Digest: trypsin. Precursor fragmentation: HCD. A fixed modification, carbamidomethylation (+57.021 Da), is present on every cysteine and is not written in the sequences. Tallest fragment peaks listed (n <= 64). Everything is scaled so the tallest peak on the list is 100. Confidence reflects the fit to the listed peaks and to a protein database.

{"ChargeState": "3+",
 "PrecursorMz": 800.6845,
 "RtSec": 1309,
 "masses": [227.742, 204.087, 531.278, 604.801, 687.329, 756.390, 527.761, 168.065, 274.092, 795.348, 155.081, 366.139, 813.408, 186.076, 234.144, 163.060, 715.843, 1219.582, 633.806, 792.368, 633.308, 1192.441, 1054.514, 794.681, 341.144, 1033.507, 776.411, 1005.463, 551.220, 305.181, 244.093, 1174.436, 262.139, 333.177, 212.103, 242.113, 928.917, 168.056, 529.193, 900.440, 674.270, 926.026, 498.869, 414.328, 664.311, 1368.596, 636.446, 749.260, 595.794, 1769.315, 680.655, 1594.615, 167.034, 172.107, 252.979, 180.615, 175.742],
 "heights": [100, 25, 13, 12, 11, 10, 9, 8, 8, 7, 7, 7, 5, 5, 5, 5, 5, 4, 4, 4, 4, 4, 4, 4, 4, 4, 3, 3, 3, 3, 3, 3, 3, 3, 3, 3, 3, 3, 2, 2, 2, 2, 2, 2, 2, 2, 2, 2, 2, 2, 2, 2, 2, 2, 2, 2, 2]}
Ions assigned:
- 262.139: y2 +DK
- 333.177: y3 +A
- 531.278: y5 +PT
- 756.390: y8 +PGA
- 813.408: y9 +G
- 900.440: y10 +S
- 1054.514: y12 +PG
- 527.761: y12++
- 604.801: y14++ +PG
- 633.308: y15++ +G
- 1192.441: b14
- 595.794: y14-H2O++
- 1174.436: b14-H2O
- 794.681: precursor-H2O+++
- 212.103: GPG internal
- 242.113: SGP internal
- 633.806: y15++ M+1
Possible peptides:
* SCSGPGPGSSSSSGPGPGSGPGAPTADK	probable, 90%
Elemental formula: C95H150N30O41S | Calculated mass: 2399.0295 Da | Observed mass: 2399.032 Da